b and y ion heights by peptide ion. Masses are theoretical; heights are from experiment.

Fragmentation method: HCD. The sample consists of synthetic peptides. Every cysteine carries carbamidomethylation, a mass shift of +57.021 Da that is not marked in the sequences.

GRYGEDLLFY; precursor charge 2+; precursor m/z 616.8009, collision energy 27
182.081 197 y(1)+
214.130 8 b(2)+
329.150 408 y(2)+
339.646 4 b(6)++
396.188 63 b(7)++
434.215 3 b(4)+
442.234 7 y(3)+
452.730 71 b(8)++
526.264 21 b(9)++
563.257 18 b(5)+
678.284 95 b(6)+
791.368 300 b(7)+
904.452 999 b(8)+
1051.521 263 b(9)+

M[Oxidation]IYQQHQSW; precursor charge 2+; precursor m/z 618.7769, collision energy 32
205.097 515 y(1)+
261.127 726 b(2)+
292.129 451 y(2)+
420.188 216 y(3)+
424.190 432 b(3)+
473.216 62 b(7)++
488.717 55 y(7)++
552.249 49 b(4)+
557.247 906 y(4)+
680.307 148 b(5)+
685.305 731 y(5)+
813.364 208 y(6)+
817.366 81 b(6)+
945.425 101 b(7)+
976.427 999 y(7)+
1032.457 64 b(8)+
1089.511 102 y(8)+

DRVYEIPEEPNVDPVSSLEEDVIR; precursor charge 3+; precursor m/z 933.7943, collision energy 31
175.119 165 y(1)+
272.135 25 b(2)+
288.203 55 y(2)+
332.158 14 b(5)++
387.271 188 y(3)+
437.227 16 b(7)++
437.237 16 y(7)++
502.298 97 y(4)+
534.267 55 b(4)+
622.330 151 y(11)++
631.341 134 y(5)+
663.310 645 b(5)+
671.817 11 b(11)++
679.844 18 y(12)++
721.352 25 b(12)++
760.384 261 y(6)+
776.394 999 b(6)+
827.391 17 b(14)++
834.926 80 y(15)++
873.446 144 b(7)+
873.468 144 y(7)+
899.447 11 y(16)++
960.500 268 y(8)+
1002.489 226 b(8)+
1012.495 42 y(18)++
1047.532 609 y(9)+
1131.532 582 b(9)+
1133.558 184 y(20)++
1146.600 118 y(10)+
1243.653 838 y(11)+
1342.627 95 b(11)+
1358.680 284 y(12)+
1441.696 58 b(12)+
1457.748 42 y(13)+
1556.723 159 b(13)+
1571.791 19 y(14)+
1668.844 29 y(15)+

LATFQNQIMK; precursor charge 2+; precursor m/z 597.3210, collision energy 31
147.113 522 y(1)+
185.128 651 b(2)+
278.153 340 y(2)+
286.176 220 b(3)+
391.237 70 y(3)+
454.737 178 y(7)++
505.260 75 y(8)++
519.296 55 y(4)+
633.339 534 y(5)+
761.397 858 y(6)+
908.466 792 y(7)+
1009.514 999 y(8)+
1080.551 373 y(9)+

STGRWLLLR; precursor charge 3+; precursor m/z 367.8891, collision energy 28
144.605 1 y(2)++
175.119 102 y(1)+
189.087 51 b(2)+
201.147 8 y(3)++
201.608 1 b(4)++
257.689 1 y(4)++
288.203 100 y(2)+
294.648 2 b(5)++
350.729 4 y(5)++
351.190 2 b(6)++
401.287 195 y(3)+
402.210 20 b(4)+
428.779 14 y(6)++
457.290 999 y(7)++
507.814 478 y(8)++
514.371 44 y(4)+
588.289 17 b(5)+
700.450 38 y(5)+
701.373 9 b(6)+
814.457 1 b(7)+

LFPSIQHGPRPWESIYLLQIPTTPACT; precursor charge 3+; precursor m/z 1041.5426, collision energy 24
261.160 28 b(2)+
280.096 214 y(2)+
351.133 13 y(3)+
448.186 758 y(4)+
549.234 112 y(5)+
567.314 13 b(10)++
747.334 770 y(7)+
773.402 13 b(13)++
816.918 14 b(14)++
823.446 32 b(7)+
860.418 109 y(8)+
873.460 70 b(15)++
954.991 138 b(16)++
977.520 21 b(9)+
988.477 43 y(9)+
1011.533 205 b(17)++
1068.075 225 b(18)++
1101.561 18 y(10)+
1132.105 669 b(19)++
1133.621 150 b(10)+
1188.647 999 b(20)++
1237.173 25 b(21)++
1287.697 63 b(22)++
1338.221 180 b(23)++
1422.266 80 b(25)++
1431.734 24 y(25)++
1745.912 15 b(15)+

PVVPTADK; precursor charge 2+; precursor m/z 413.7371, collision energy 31
147.113 174 y(1)+
197.128 999 b(2)+
262.140 86 y(2)+
266.142 30 y(5)++
296.197 157 b(3)+
333.177 164 y(3)+
434.225 75 y(4)+
531.277 918 y(5)+
630.346 615 y(6)+
729.414 183 y(7)+

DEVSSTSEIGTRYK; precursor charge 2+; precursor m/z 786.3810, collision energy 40
147.113 41 y(1)+
245.077 999 b(2)+
310.176 39 y(2)+
344.145 128 b(3)+
431.177 39 b(4)+
466.277 33 y(3)+
477.256 12 y(8)++
527.780 10 y(9)++
567.325 35 y(4)+
571.296 5 y(10)++
614.812 14 y(11)++
624.346 245 y(5)+
737.430 222 y(6)+
866.473 93 y(7)+
953.505 200 y(8)+
1054.553 128 y(9)+
1141.585 152 y(10)+
1228.617 220 y(11)+
1327.685 21 y(12)+

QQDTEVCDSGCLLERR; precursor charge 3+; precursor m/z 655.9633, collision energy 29
166.114 102 y(2)++
175.119 75 y(1)+
257.124 75 b(2)+
287.177 11 y(4)++
331.220 79 y(2)+
452.245 29 y(7)++
495.761 622 y(8)++
553.275 153 y(9)++
633.290 865 y(10)++
682.824 999 y(11)++
747.345 586 y(12)++
797.869 516 y(13)++
855.383 846 y(14)++
896.385 14 b(15)++
919.412 78 y(15)++

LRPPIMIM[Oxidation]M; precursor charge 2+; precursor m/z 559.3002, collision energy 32
150.058 199 y(1)+
270.192 274 b(2)+
297.094 511 y(2)+
354.715 75 b(6)++
410.178 80 y(3)+
411.257 151 b(7)++
484.775 111 b(8)++
577.382 419 b(5)+
708.423 999 b(6)+
821.507 606 b(7)+
848.408 186 y(7)+
968.542 154 b(8)+

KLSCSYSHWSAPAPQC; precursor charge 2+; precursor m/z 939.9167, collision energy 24
179.048 32 y(1)+
404.160 999 y(3)+
475.197 48 y(4)+
572.250 547 y(5)+
643.287 134 y(6)+
654.296 28 b(11)++
730.319 43 y(7)+
738.340 61 b(13)++
739.344 38 b(6)+
786.867 60 b(14)++
850.896 428 b(15)++
916.398 78 y(8)+
963.435 116 b(8)+
1140.489 47 y(10)+
1149.515 143 b(9)+
1236.547 137 b(10)+
1307.584 438 b(11)+
1475.674 503 b(13)+

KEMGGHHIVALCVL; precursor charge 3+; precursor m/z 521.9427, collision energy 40
132.102 506 y(1)+
231.170 169 y(2)+
258.145 42 b(2)+
389.177 832 b(7)++
391.201 8 y(3)+
445.719 659 b(8)++
495.253 638 b(9)++
503.228 23 b(5)+
530.771 999 b(10)++
587.313 189 b(11)++
588.321 26 y(11)++
640.287 232 b(6)+
653.842 13 y(12)++
667.329 18 b(12)++
777.346 210 b(7)+
890.430 102 b(8)+
989.499 46 b(9)+
1060.536 89 b(10)+
1173.620 56 b(11)+

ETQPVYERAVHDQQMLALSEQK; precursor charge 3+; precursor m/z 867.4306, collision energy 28
147.113 208 y(1)+
275.171 135 y(2)+
359.156 84 b(3)+
491.246 297 y(4)+
604.330 103 y(5)+
675.367 228 y(6)+
714.351 187 y(12)++
777.371 177 b(13)++
788.451 162 y(7)+
841.400 190 b(14)++
877.454 108 y(15)++
906.920 106 b(15)++
919.492 195 y(8)+
963.462 127 b(16)++
998.981 177 b(17)++
1023.507 118 y(17)++
1047.550 178 y(9)+
1055.523 94 b(18)++
1073.042 166 y(18)++
1121.568 999 y(19)++
1173.590 129 b(10)+
1175.609 126 y(10)+
1185.597 103 y(20)++
1227.589 99 b(21)++
1290.636 137 y(11)+
1427.695 141 y(12)+

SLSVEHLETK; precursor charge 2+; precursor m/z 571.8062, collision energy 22
147.113 470 y(1)+
201.123 619 b(2)+
248.160 668 y(2)+
288.155 198 b(3)+
471.748 999 y(8)++
528.290 95 y(9)++
627.346 319 y(5)+
756.389 967 y(6)+
855.457 131 y(7)+
895.452 380 b(8)+
942.489 836 y(8)+
996.500 135 b(9)+